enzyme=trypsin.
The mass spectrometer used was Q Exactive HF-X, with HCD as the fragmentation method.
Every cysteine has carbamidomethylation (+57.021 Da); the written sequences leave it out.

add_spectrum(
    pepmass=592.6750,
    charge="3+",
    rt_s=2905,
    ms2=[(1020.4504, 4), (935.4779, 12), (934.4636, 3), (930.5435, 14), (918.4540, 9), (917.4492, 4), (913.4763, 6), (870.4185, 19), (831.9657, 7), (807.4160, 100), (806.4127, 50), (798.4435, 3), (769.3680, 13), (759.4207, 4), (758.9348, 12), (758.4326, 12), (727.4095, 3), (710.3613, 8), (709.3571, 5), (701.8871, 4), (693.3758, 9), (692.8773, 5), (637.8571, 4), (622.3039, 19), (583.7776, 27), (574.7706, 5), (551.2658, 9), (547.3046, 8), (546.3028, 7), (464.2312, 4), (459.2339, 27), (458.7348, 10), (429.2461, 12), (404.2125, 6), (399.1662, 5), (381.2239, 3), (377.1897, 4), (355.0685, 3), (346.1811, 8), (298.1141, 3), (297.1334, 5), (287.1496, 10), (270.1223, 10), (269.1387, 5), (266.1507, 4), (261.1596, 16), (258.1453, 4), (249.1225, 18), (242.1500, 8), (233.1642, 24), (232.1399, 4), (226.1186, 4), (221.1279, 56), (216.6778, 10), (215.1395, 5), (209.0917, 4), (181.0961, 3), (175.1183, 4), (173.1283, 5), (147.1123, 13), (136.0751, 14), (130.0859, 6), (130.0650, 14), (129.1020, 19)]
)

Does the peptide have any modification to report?
The answer is no.

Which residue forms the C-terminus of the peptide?
It is lysine (K).

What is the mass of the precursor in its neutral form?
The calculation (m/z − 1.00728) × 3 returns 1775.003 Da.

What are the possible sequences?
IFIQTDKPIYKPGQK (confidence 99%)

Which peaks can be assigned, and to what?
233.16 -> a2 | 129.10 -> y1-18 | 261.16 -> b2 | 136.08 -> imm Y | 930.54 -> y8 | 147.11 -> y1 | 758.93 -> y13^2+i | 429.25 -> y4 | 758.43 -> y13^2 | 693.38 -> y12-17^2 | 831.97 -> y14^2 | 130.09 -> y1-17 | 692.88 -> y12-18^2 | 701.89 -> y12^2 | 258.15 -> y2-17 | 637.86 -> y11^2